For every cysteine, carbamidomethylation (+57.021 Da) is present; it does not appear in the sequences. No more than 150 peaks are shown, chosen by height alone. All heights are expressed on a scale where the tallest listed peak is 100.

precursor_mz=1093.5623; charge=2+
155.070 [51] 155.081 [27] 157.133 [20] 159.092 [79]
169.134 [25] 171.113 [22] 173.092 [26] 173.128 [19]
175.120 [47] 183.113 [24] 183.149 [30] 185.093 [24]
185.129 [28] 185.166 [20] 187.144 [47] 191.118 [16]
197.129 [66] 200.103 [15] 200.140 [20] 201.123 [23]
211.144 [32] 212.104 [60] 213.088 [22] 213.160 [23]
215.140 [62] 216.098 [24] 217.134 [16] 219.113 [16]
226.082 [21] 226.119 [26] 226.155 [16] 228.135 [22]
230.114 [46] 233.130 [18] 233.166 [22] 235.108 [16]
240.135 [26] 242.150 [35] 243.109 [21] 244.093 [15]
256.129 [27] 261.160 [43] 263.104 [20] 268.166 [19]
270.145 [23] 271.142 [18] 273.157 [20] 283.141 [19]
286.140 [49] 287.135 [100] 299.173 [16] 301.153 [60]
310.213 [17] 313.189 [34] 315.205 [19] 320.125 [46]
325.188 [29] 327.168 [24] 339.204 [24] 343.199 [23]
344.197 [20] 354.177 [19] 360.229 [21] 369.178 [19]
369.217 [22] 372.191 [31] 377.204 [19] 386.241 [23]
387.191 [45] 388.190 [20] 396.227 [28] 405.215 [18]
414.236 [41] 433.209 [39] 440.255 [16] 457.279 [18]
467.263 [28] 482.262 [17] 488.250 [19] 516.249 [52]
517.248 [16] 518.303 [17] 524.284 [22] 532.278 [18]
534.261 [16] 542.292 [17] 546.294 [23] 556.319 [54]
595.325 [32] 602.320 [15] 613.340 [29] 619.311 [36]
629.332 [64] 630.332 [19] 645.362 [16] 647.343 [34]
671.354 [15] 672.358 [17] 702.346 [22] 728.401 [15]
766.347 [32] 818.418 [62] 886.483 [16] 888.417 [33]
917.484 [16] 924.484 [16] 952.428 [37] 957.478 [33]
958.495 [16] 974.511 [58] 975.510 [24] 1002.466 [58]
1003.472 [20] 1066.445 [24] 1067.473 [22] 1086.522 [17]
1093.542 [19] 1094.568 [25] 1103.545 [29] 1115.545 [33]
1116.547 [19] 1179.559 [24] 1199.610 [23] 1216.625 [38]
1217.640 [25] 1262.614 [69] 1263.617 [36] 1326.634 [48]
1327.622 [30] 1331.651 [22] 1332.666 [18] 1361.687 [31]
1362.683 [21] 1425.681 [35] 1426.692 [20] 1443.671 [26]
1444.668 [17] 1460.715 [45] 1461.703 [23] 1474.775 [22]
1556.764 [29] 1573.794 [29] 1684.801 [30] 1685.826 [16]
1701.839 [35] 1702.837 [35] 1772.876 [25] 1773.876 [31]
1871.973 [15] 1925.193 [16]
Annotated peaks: y3 287.14, y5 556.32, y6 671.35, y7 818.42, y8 917.48, y9 974.51, y10 1103.55, y11 1216.63, y12 1331.65, y13 1460.72, y14 1573.79, y16 1701.84, y17 1772.88, b2 173.09, b3 230.11, b4 301.15, b5 414.24, b7 542.29, b8 613.34, y9-NH3 957.48, y10-NH3 1086.52, y11-NH3 1199.61, y13-NH3 1443.67, y14-NH3 1556.76, y16-NH3 1684.80, b2-H2O 155.08, b3-H2O 212.10, b4-H2O 283.14, b5-H2O 396.23, b6-H2O 467.26, b7-H2O 524.28, b8-H2O 595.33, a4 273.16, a5 386.24, int. AGA 200.10, int. GAL 242.15, int. LPG 268.17, int. EGV 286.14, int. GALA 313.19, int. TGAL 343.20, int. EGVF 433.21, y9 isotope 975.51, y13-NH3 isotope 1444.67, y16 isotope 1702.84, y17 isotope 1773.88
First choice: ATGALAGAIEDLEGVFDRLPGN, 98%
Calculated monoisotopic mass: 2185.1015 Da
Intensity explained: 35%
Bonds covered: 17 of 21
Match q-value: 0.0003
Order not shown by the fragments: A1-T2, R18-L19, P20-N22

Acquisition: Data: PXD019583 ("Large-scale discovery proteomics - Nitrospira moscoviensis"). Sample species: Nitrospira moscoviensis. Experimental condition: strain: M-1; genome: NZ_CP011801.1; material: cells; medium: NOB mineral salts medium with nitrite; setting: membrane bioreactor, steady state; extract: membrane protein fraction (DDM solubilised). The digesting enzyme was trypsin. MS instrument: Q Exactive.